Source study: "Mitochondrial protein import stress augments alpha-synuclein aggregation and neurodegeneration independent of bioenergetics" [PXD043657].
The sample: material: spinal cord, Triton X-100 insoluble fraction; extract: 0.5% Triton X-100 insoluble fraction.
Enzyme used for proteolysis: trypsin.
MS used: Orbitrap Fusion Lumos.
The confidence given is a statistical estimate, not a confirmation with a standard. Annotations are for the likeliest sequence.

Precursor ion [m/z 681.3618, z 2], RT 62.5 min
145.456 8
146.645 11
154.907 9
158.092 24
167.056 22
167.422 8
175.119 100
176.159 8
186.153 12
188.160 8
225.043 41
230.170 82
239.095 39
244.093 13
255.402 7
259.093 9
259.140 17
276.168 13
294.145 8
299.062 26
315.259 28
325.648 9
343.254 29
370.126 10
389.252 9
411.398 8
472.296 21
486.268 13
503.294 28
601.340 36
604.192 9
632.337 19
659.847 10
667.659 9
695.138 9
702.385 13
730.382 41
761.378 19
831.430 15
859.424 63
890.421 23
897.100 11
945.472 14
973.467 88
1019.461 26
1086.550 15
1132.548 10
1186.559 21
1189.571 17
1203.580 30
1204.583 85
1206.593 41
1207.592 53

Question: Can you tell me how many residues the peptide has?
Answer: Residue count: 9.

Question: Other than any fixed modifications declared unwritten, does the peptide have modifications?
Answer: Yes. Reportable: a TMT 6/10/11-plex tag on the N-terminus.

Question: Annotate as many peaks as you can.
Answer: y1 = 175.119, y2 = 276.168, y3 = 389.252, y4 = 503.294, y5 = 632.337, y6 = 761.378, y7 = 890.421, y8 = 1019.461, b1 = 343.254, b2 = 472.296, b3 = 601.340, b4 = 730.382, b5 = 859.424, b6 = 973.467, b7 = 1086.550, y1-NH3 = 158.092, y2-NH3 = 259.140, y4-NH3 = 486.268, a1 = 315.259, a4 = 702.385, a5 = 831.430, a6 = 945.472, int(EN) = 244.093, int(EE) = 259.093, whole tag = 230.170

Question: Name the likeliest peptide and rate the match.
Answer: (+229.16)-LEEEENLTR
Assignment confidence: secure, 99%

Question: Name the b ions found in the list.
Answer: b1, b2, b3, b4, b5, b6 and b7.